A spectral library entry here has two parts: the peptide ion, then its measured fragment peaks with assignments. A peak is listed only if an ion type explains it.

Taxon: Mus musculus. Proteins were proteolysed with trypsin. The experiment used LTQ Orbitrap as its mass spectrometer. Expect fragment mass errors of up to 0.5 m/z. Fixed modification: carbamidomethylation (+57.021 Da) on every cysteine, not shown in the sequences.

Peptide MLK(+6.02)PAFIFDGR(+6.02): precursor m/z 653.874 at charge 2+
928.37, 999 = y8
531.74, 206 = y9++
929.42, 175 = y8 M+1
644.96, 110 = precursor-H2O++
1069.32, 92 = b9
760.27, 43 = y6
613.25, 38 = y5
500.34, 29 = y4
1062.51, 28 = y9
831.43, 26 = y7
807.51, 22 = b7
1070.36, 22 = b9 M+1
Certainty: very strong

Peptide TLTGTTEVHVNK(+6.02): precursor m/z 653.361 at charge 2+
644.21, 999 = precursor-H2O++
575.28, 950 = b6
546.13, 560 = y10++
1091.52, 317 = y10
537.33, 239 = y10-H2O++
990.35, 234 = y9
832.37, 169 = y7
1039.41, 167 = b10
940.41, 129 = b9
503.33, 122 = y4
602.20, 114 = y5
416.70, 83 = y7++
785.45, 72 = b8-H2O
557.23, 66 = b6-H2O
585.25, 47 = y5-NH3
Certainty: very strong

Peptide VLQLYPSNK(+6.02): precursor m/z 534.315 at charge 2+
451.10, 999 = y4
614.21, 807 = y5
727.17, 711 = y6
428.24, 627 = y7++
855.22, 607 = y7
617.23, 464 = b5
454.12, 265 = b4
341.34, 222 = b3
525.14, 141 = precursor-H2O++
838.40, 73 = y7-NH3
596.24, 55 = y5-H2O
600.31, 53 = b5-NH3
433.20, 39 = y4-H2O
618.10, 32 = b5 M+1
Certainty: very strong

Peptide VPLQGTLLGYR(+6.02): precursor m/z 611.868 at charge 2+
562.47, 999 = y10++
785.30, 566 = y7
913.34, 342 = y8
602.70, 307 = precursor-H2O++
786.35, 220 = y7 M+1
401.29, 207 = y3
1026.54, 203 = y9
514.18, 185 = y4
553.45, 175 = y10-H2O++
914.36, 150 = y8 M+1
1027.39, 105 = y9 M+1
627.22, 90 = y5
438.11, 70 = b4
1123.67, 44 = y10
710.36, 44 = y6-H2O
895.43, 35 = y8-H2O
310.11, 30 = b3
709.20, 28 = b7
515.37, 27 = y4 M+1
Certainty: very strong

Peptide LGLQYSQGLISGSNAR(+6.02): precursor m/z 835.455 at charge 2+
597.14, 999 = y6
1095.41, 405 = y11
880.29, 395 = y9
710.31, 313 = y7
1073.52, 274 = b10
510.27, 266 = y5
1258.49, 208 = y12
826.16, 117 = precursor-H2O++
1008.40, 105 = y10
960.39, 100 = b9
1056.35, 91 = b10-NH3
1259.51, 91 = y12 M+1
1055.34, 90 = b10-H2O
942.37, 75 = b9-H2O
453.20, 72 = y4
1160.44, 67 = b11
823.34, 64 = y8
961.41, 59 = b9 M+1
579.14, 51 = y6-H2O
662.35, 45 = b6
1142.40, 45 = b11-H2O
773.19, 44 = b7-NH3
693.90, 43 = y13++
990.46, 35 = y10-H2O
598.26, 34 = y6 M+1
1096.29, 33 = y11 M+1
645.30, 27 = b6-NH3
1009.39, 25 = y10 M+1
1045.47, 24 = a10
Certainty: very strong